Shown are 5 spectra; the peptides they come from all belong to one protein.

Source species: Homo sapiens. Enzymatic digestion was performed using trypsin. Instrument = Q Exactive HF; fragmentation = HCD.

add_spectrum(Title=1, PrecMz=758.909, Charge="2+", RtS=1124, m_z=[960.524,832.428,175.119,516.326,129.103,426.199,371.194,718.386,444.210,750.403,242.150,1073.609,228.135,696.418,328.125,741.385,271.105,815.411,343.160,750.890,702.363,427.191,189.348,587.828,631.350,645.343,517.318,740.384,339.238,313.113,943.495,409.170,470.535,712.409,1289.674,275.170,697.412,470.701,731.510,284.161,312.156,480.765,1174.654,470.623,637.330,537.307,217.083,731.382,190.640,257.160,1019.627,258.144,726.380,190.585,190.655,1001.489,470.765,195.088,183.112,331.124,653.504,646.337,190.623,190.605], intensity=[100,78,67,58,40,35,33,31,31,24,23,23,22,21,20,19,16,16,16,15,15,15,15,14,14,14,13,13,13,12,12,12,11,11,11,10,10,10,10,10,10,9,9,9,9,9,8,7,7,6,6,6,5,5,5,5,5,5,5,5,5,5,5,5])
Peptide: LNDTIKNSDKNVR - 0.99
Peak labels:
mz,ion
960.524,y8
832.428,y7
175.119,y1
516.326,y4
426.199,b4-H2O
718.386,y6
444.210,b4
1073.609,y9
228.135,b2
343.160,b3
702.363,y12^2
587.828,y10^2
631.350,y5
645.343,y11^2
313.113,int(NDT-H2O)
943.495,y8-NH3
1289.674,y11
480.765,y8^2
1174.654,y10
537.307,y9^2
217.083,int(DT)
257.160,y2-NH3
1001.489,b9
331.124,int(NDT)

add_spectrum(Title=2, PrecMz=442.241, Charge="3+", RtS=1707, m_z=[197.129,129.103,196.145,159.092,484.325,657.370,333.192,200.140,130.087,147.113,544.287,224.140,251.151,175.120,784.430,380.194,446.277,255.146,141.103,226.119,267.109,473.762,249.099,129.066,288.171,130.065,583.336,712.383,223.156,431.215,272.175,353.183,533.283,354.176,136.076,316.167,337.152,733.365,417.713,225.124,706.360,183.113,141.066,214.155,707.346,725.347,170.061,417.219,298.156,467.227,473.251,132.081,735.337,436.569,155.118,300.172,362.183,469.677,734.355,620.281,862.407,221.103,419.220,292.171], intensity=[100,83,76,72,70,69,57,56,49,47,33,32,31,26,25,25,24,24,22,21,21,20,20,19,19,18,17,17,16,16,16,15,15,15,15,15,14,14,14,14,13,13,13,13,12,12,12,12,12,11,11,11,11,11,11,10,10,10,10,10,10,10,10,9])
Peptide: QLENKEHLWK - 0.99
Peak labels:
mz,ion
129.103,y1-H2O
159.092,imm W
333.192,y2
130.087,y1-NH3
147.113,y1
224.140,b2-H2O
380.194,int(EHL)
446.277,y3
583.336,y4
712.383,y5
431.215,b7-H2O^2
353.183,b3-H2O
533.283,y8-H2O^2
316.167,y2-NH3
225.124,b2-NH3
214.155,a2
725.347,b6-NH3
467.227,b4-H2O
362.183,int(EHL-H2O)
862.407,b7-NH3
292.171,y4^2

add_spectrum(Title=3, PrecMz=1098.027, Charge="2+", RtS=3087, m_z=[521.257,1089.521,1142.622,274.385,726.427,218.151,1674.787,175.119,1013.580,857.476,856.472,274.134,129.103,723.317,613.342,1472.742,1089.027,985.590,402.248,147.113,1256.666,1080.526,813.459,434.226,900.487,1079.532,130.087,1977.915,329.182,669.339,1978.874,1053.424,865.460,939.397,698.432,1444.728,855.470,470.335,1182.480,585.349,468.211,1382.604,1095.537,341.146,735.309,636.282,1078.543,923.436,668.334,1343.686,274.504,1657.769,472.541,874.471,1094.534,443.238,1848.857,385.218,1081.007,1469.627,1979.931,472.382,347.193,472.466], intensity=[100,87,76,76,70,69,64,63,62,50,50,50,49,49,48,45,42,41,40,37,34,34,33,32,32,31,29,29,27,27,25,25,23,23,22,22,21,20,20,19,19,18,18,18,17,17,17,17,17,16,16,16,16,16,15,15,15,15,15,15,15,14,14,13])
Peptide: RASQGLLSSIENSESDSSEAK - 0.99
Peak labels:
mz,ion
521.257,y5
1089.521,precursor-NH3^2
1142.622,b11
726.427,b7
218.151,y2
1674.787,b16
1013.580,b10
129.103,y1-H2O
723.317,y7
613.342,b6
1472.742,b14
1089.027,precursor-H2O^2
147.113,y1
1256.666,b12
813.459,b8
434.226,y4
900.487,b9
130.087,y1-NH3
1977.915,b19
329.182,y3-H2O
1053.424,y10
939.397,y9
698.432,a7
1182.480,y11
585.349,a6
1382.604,y13
735.309,y14^2
636.282,y6
1343.686,b13
1657.769,b16-NH3
443.238,b4
1848.857,b18
1469.627,y14
347.193,y3

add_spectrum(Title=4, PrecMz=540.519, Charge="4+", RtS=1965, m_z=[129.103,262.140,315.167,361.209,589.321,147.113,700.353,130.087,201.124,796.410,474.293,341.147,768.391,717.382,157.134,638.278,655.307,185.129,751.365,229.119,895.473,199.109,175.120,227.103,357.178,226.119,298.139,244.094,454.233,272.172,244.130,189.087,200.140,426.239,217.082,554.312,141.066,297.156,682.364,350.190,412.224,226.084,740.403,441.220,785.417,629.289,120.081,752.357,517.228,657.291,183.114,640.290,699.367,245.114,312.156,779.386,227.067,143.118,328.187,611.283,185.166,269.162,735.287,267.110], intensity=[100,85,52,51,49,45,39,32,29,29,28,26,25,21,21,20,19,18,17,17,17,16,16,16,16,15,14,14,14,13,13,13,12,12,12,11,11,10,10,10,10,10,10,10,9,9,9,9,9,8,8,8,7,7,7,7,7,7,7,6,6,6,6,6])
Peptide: KADPENIKSEGDGTQDIVDK - 0.99
Peak labels:
mz,ion
129.103,y1-H2O
262.140,y2
315.167,b3
361.209,y3
589.321,y5
147.113,y1
700.353,y6-NH3
130.087,y1-NH3
201.124,int(DI-CO)
474.293,y4
341.147,int(PEN)
768.391,b7
717.382,y6
638.278,b6-NH3
655.307,b6
751.365,b7-NH3
229.119,int(DI)
199.109,int(PE-CO)
227.103,int(PE)
357.178,int(ENI)
298.139,b3-NH3
244.094,int(EN)
454.233,int(PENI)
244.130,y2-H2O
189.087,int(SE-CO)
200.140,b2
217.082,int(SE)
297.156,b3-H2O
350.190,y6-H2O^2
412.224,b4
226.084,int(EN-H2O)
183.114,b2-NH3
699.367,y6-H2O
245.114,y2-NH3
328.187,int(DIV)

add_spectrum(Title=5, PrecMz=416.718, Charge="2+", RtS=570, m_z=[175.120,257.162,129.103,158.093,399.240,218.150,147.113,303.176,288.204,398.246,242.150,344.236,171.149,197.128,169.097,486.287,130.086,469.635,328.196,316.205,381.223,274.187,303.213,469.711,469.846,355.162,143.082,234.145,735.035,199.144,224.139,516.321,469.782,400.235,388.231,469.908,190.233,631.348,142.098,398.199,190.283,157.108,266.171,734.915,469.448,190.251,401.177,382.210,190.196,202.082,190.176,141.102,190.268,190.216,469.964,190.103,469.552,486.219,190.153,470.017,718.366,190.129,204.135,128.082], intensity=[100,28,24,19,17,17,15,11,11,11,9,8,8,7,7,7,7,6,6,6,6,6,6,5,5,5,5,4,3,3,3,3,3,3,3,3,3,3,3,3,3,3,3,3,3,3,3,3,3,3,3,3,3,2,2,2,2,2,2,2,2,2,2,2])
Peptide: NSDKNVR - 0.95
Peak labels:
mz,ion
175.120,y1
257.162,y2-NH3
158.093,y1-NH3
274.187,y2
516.321,y4
388.231,y3
631.348,y5
157.108,y1-H2O
202.082,b2

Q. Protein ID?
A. Telomere-associated protein RIF1 (RIF1, Q5UIP0).